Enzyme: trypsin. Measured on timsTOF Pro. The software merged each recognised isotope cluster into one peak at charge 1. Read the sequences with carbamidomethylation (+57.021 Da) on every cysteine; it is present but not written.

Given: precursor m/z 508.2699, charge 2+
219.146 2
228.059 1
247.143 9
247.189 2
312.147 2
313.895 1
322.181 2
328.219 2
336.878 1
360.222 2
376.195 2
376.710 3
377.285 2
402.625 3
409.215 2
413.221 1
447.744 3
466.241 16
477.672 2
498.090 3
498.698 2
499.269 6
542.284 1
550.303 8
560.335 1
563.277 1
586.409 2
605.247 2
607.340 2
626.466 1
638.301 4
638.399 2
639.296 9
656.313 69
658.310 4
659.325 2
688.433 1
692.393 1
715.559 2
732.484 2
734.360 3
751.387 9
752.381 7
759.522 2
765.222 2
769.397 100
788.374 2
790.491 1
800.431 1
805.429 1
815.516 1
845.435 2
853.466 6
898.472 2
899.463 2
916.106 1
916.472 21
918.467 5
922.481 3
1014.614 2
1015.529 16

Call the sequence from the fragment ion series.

The neutral mass calculated from the precursor m/z 508.2699 and charge 2+ is 1014.525 Da.

Here is the y series, read from the C-terminus and starting from water plus a proton (19.018):
y2 322.181: +303.163 = a gap (could be F + R, in either order)
y3 409.215: +87.034 = S
y4 466.241: +57.026 = G
y5 656.313: +190.072 = W(+3.99)
y6 769.397: +113.084 = L/I
y7 916.472: +147.075 = F
Step from the final y ion to the whole peptide (MH+): 99.06 = V

Reading the b ions from the N-terminus, with a proton (1.007) as the start:
b2 247.143: +246.136 = a gap (could be F + V, in either order)
b3 360.222: +113.079 = L/I
b4 550.303: +190.081 = W(+3.99)

Sequence with mass gaps: VFLW(kyn)GS(303.163 Da). Leu and Ile weigh the same, so both are written L.

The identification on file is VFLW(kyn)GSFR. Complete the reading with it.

303.163: FR, 303.170 by calculation
Whole peptide: calculated 1014.529 Da, measured 1014.525.

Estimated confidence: high
Assignments:
ion	m/z
y6	769.40
y5	656.31
y7	916.47
y4	466.24
precursor	1015.53
y5-NH3	639.30
b2	247.14
y6-H2O	751.39
b4	550.30
y6-NH3	752.38
precursor-H2O++	499.27
y5-H2O	638.30
b3	360.22
y2	322.18
y7-H2O	898.47
a2	219.15
y6-H2O++	376.20
y3	409.22